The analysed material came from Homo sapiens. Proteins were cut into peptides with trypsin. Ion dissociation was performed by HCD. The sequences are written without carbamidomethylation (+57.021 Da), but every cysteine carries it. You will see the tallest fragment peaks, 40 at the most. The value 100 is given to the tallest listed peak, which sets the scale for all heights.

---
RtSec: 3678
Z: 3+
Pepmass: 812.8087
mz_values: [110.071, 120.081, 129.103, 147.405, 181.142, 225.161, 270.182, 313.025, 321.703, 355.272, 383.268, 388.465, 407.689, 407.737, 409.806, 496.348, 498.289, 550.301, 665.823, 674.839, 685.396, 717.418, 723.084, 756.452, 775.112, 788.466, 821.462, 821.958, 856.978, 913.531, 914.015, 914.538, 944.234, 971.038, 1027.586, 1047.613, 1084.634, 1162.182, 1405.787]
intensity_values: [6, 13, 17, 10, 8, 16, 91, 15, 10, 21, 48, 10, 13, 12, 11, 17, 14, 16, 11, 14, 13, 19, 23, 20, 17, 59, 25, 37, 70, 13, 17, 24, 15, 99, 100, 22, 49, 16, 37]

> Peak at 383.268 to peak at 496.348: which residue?
The match is leucine or isoleucine (L/I): gap 113.080, residue mass 113.084.

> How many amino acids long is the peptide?
The peptide has 23 residues.

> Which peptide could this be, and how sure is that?
LGVLIDLAHVSVATMKATLQLSR 99%

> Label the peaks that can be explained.
110.071 imm. H | 270.182 b3 | 355.272 a4 | 383.268 b4 | 496.348 b5 | 717.418 y6 | 723.084 y20+++ | 775.112 y22+++ | 788.466 y7 | 821.462 y15++ | 821.958 y15++ isotope | 856.978 y16++ | 913.531 y17++ | 914.538 b9-H2O | 971.038 y18++ | 1027.586 y19++ | 1047.613 y9 | 1162.182 y22++ | 1405.787 y13